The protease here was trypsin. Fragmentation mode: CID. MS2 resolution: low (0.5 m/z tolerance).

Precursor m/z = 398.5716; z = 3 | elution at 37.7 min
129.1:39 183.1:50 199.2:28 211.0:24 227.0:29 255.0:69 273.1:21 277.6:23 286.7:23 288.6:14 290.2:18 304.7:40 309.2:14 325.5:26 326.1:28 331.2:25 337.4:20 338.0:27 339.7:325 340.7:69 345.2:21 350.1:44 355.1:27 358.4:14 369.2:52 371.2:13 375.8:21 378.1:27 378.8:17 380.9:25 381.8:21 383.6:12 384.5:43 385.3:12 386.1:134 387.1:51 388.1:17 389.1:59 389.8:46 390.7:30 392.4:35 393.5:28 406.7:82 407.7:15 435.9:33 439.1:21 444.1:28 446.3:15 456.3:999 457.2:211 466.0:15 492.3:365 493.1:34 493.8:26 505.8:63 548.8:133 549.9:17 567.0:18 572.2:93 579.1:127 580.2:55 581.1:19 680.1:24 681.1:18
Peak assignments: 386.1: y4, 435.9: y8++, 492.3: y9++, 548.8: y10++, 211.0: b2
Peptide call: PLLDQLKPGGR
Match confidence: 99%
Error: +0.1 ppm | Backbone bonds with an ion: 4 of 10 | Measured neutral mass: 1192.693 Da